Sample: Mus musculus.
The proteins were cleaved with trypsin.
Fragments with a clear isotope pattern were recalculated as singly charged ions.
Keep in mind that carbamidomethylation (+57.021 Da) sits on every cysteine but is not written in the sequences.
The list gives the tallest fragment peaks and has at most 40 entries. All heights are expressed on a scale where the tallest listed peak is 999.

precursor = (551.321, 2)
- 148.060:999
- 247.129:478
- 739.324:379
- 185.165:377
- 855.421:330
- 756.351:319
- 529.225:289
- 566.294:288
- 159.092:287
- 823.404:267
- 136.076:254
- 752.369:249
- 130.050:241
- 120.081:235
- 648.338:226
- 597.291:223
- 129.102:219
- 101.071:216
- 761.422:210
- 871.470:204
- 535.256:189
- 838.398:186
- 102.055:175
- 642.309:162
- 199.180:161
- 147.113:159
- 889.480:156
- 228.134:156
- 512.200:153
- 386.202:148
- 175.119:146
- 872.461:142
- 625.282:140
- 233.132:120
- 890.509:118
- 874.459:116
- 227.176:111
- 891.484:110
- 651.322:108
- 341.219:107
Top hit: IVQLLMQEK, probability 99%
Mods: none
Elemental formula: C49H88N12O14S
Explained intensity: 28%
Cleavages seen: 5 of 8
Protein: 3 beta-hydroxysteroid dehydrogenase/Delta 5-->4-isomerase type 6 (Hsd3b6, O35469)
Residues: 19-27
Precursor neutral mass: 1100.627 Da
Peak annotations: 185.165 a(2), 648.338 y(5), 129.102 y(1)-H2O, 101.071 imm Q, 761.422 y(6), 871.470 y(7)-H2O, 535.256 y(4), 102.055 imm E, 147.113 y(1), 889.480 y(7), 386.202 y(3)-H2O, 872.461 y(7)-NH3, 341.219 b(3)